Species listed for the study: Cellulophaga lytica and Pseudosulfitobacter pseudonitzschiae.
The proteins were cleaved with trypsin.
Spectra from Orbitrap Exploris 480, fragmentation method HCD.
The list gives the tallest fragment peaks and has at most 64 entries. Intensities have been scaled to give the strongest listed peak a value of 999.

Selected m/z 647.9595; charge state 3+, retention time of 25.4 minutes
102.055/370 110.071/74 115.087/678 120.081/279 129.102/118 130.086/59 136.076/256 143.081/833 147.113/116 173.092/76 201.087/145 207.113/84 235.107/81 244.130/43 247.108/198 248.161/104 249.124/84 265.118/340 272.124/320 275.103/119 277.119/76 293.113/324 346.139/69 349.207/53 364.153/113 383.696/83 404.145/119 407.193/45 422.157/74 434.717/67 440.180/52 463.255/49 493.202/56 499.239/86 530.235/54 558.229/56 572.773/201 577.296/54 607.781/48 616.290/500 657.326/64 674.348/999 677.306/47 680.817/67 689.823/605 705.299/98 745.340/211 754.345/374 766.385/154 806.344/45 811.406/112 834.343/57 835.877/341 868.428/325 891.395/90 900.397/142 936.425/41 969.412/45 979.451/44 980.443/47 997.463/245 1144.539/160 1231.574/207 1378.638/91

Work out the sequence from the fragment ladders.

The precursor's neutral mass is 1940.857 Da, given m/z 647.9595 and charge 3+.

Starting from water plus a proton (19.018), the y series reads from the C-terminus:
y1 147.113: +128.095 = K
y2 248.161: +101.048 = T
y3 349.207: +101.046 = T
y4 463.255: +114.048 = N
y5 577.296: +114.041 = N
y6 674.348: +97.052 = P
y7 811.406: +137.058 = H
y8 868.428: +57.022 = G
y9 997.463: +129.035 = E
y10 1144.539: +147.076 = F
y11 1231.574: +87.035 = S
y12 1378.638: +147.064 = F
From the final y ion to the full peptide (MH+): 563.23 = a gap, not read here

b series, read from the N-terminus, starting from a proton (1.007):
b2 143.081: +142.074 = perhaps A + A
b3 272.124: +129.043 = E

Across the two ladders, b 272.124 to the complement of y 1378.638: 292.11 = a gap that could be E + Y

So far the sequence reads [142.074 Da]E[292.11 Da]FSFEGHPNNTTK, with masses in place of the unread parts.

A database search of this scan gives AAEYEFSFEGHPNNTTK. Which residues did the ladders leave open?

142.074 = AA (calculated 142.074)
292.11 = YE (calculated 292.106)
Whole peptide: calculated 1940.854 Da, measured 1940.857.

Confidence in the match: 0.99
Peak assignments:
674.348  y6+
143.081  b2+
115.087  a2+
689.823  y12++
616.290  y11++
754.345  y13++
102.055  immonium E
835.877  y14++
265.118  int. EY-CO
868.428  y8+
293.113  int. EY
272.124  b3+
120.081  immonium F
136.076  immonium Y
997.463  y9+
745.340  y13-H2O++
1231.574  y11+
572.773  y10++
1144.539  y10+
201.087  int. AE
900.397  y15++
404.145  int. EYE-H2O
275.103  int. EY-H2O
129.102  y1-H2O+
147.113  y1+
364.153  int. AEY
811.406  y7+
248.161  y2+
1378.638  y12+
891.395  y15-H2O++
499.239  y9++
207.113  int. FS-CO
249.124  int. EF-CO
235.107  int. FS
277.119  int. EF
173.092  int. AE-CO
422.157  int. EYE
110.071  immonium H
346.139  int. AEY-H2O
434.717  y8++
680.817  y12-H2O++
657.326  y6-NH3+
130.086  y1-NH3+
577.296  y5+
349.207  y3+
440.180  int. YEF
463.255  y4+
607.781  y11-NH3++
980.443  y9-NH3+
979.451  y9-H2O+
244.130  a3+